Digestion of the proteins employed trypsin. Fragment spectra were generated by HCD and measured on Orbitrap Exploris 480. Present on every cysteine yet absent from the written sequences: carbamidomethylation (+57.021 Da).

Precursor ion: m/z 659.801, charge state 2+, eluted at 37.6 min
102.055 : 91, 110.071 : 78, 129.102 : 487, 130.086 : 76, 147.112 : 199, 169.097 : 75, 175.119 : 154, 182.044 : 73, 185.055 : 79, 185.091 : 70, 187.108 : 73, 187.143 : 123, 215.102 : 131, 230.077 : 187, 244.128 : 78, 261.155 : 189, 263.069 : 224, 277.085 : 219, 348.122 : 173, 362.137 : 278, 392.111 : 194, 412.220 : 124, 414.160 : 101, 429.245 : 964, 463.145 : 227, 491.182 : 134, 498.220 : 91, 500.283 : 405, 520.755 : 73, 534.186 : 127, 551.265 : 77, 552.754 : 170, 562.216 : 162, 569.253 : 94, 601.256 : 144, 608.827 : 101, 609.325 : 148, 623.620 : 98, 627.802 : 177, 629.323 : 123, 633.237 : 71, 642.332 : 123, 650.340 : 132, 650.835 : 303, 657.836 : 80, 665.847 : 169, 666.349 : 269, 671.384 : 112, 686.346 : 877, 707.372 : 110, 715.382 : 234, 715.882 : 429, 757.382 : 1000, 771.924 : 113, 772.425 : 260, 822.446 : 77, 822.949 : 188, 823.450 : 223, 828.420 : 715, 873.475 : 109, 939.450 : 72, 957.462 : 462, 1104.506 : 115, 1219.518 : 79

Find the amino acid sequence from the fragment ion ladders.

The precursor ion at m/z 659.801 carries charge 2+, so its neutral mass is 1317.587 Da.

y ladder, read from the C-terminal end, beginning with water plus a proton (19.018):
y1 147.112: +128.094 = K
y2 261.155: +114.043 = N
y4 429.245: +168.090 = possibly A + P
y5 500.283: +71.038 = A
y6 629.323: +129.040 = E
y7 686.346: +57.023 = G
y8 757.382: +71.036 = A
y9 828.420: +71.038 = A
y10 957.462: +129.042 = E
y11 1104.506: +147.044 = M(+15.99)
y12 1219.518: +115.012 = D
The last y ion falls 99.08 short of MH+, which corresponds to V

The b ladder begins at 1.007 (a proton) and is read from the N-terminus:
b2 215.102: +214.095 = possibly D + V
b3 362.137: +147.035 = M(+15.99)
b4 491.182: +129.045 = E
b5 562.216: +71.034 = A

Combined: VDM[Oxidation]EAAGEA<168.090>NK. These steps give only the mass of each gap.

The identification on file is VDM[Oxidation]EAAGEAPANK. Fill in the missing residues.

168.090 Da is PA, whose residues add up to 168.090.
Total: 1317.587 Da calculated, 1317.587 Da from the precursor.

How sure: 99%
Fragment matches: imm E (102.055), y1-H2O (129.102), y1-NH3 (130.086), y1 (147.112), int AP (169.097), a2 (187.108), b2 (215.102), y2-NH3 (244.128), y2 (261.155), int DM[Oxidation] (263.069), int M[Oxidation]E (277.085), int M[Oxidation]EA (348.122), b3 (362.137), int DM[Oxidation]E (392.111), y4-NH3 (412.220), y4 (429.245), b4 (491.182), b5-CH4SO (498.220), y5 (500.283), y11-CH4SO++ (520.755), y11++ (552.754), b5 (562.216), b6-CH4SO (569.253), y12-H2O++ (601.256), prec-CH4SO++ (627.802), y6 (629.323), y7 (686.346), y8 (757.382), y9 (828.420), y10-H2O (939.450), y10 (957.462), y11 (1104.506), y12 (1219.518)